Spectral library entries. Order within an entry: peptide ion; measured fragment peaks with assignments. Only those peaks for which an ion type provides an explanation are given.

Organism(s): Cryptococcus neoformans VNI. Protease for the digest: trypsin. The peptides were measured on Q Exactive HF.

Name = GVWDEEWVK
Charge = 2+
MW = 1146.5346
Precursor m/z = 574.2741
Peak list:
72.081 31 <V immonium>
84.045 4 <E-H2O immonium>
84.081 5 <K-NH3 immonium>
88.040 2 <D immonium>
102.055 6 <E immonium>
129.102 100 <a2>
130.086 7 <y1-NH3>
147.113 26 <y1>
157.097 36 <b2>
159.092 52 <W immonium>
246.182 8 <y2>
258.160 2 <internal VW-CO>
286.155 4 <internal VW>
302.113 7 <internal WD>
343.176 2 <b3>
432.262 6 <y3>
487.716 14 <y7-NH3++>
496.230 8 <y7++>
560.199 3 <internal WDEE>
561.301 4 <y4>
690.343 6 <y5>
805.370 8 <y6>
991.453 2 <y7>
END
Confidence: confident, 99%

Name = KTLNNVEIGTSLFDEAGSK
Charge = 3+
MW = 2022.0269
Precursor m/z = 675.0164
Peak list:
60.045 4 <S immonium>
72.081 29 <V immonium>
74.061 17 <y1++>
84.045 4 <E-H2O immonium>
84.081 6 <K-NH3 immonium>
86.097 100 <L/I immonium>
87.056 3 <N immonium>
102.055 12 <E immonium>
120.081 14 <F immonium>
129.102 19 <y1-H2O>
131.081 3 <internal GT-CO>
143.118 6 <internal IG-CO>
147.112 6 <y1>
159.076 3 <internal GT>
171.076 3 <internal TS-H2O>
171.112 8 <internal IG>
173.128 7 <internal SL-CO>
189.087 3 <internal TS>
201.123 7 <internal SL>
215.138 3 <internal TL>
229.118 3 <internal VE>
234.144 3 <y2>
237.123 3 <y5-H2O++>
282.144 4 <internal EIG-H2O>
291.165 7 <y3>
300.153 3 <internal EIG>
335.698 3 <b6++>
362.202 9 <y4>
400.219 5 <b7++>
491.245 7 <y5>
526.791 3 <b10-H2O++>
547.260 6 <y11-H2O++>
554.292 4 <b5-NH3>
570.306 7 <b11-H2O++>
571.318 8 <b5>
603.800 3 <y12-H2O++>
606.271 16 <y6>
669.011 6 <precursor-H2O+++>
670.388 7 <b6>
753.340 25 <y7>
799.429 9 <b7>
866.424 3 <y8>
END
Confidence: confident, 99%

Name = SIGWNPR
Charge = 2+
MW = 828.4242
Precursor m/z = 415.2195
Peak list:
60.045 2 <a1>
70.066 2 <P immonium>
86.097 36 <L/I immonium>
87.056 3 <N immonium>
159.092 2 <W immonium>
173.128 100 <a2>
175.119 2 <y1>
201.123 21 <b2>
216.113 1 <internal GW-CO>
244.108 2 <internal GW>
255.145 2 <y2-NH3>
258.145 2 <b3>
272.172 3 <y2>
369.188 1 <y3-NH3>
386.214 5 <y3>
572.294 4 <y4>
629.315 51 <y5>
END
Confidence: confident, 99%